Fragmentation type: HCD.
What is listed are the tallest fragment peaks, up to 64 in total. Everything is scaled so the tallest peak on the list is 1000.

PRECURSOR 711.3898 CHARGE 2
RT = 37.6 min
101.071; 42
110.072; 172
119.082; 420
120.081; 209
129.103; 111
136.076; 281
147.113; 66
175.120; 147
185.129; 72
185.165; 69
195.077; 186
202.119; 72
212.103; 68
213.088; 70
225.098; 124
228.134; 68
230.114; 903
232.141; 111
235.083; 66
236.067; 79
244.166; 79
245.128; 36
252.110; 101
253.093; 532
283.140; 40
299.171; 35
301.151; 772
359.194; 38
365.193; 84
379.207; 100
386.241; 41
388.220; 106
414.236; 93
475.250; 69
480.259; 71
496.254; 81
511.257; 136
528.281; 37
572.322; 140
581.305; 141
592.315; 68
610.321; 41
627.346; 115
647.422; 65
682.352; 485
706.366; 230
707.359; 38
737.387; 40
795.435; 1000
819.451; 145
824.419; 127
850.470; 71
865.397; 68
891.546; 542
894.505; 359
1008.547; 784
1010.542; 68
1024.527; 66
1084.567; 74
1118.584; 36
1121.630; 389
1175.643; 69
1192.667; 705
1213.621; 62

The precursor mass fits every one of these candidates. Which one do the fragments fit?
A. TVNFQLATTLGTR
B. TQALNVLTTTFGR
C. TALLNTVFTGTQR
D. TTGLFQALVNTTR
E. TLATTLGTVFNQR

Best fit: B

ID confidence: near certain
What each peak is:
101.071 → Imm-Q
120.081 → Imm-F
175.120 → y1
185.129 → int. AL
202.119 → a2
212.103 → b2-H2O
213.088 → b2-NH3
228.134 → int. LN
230.114 → b2
232.141 → y2
283.140 → b3-H2O
299.171 → int. ALN
301.151 → b3
379.207 → y3
386.241 → a4
414.236 → b4
480.259 → y4
511.257 → b5-NH3
528.281 → b5
581.305 → y5
610.321 → b6-NH3
627.346 → b6
682.352 → y6
795.435 → y7
894.505 → y8
1008.547 → y9
1121.630 → y10
1175.643 → y11-NH3
1192.667 → y11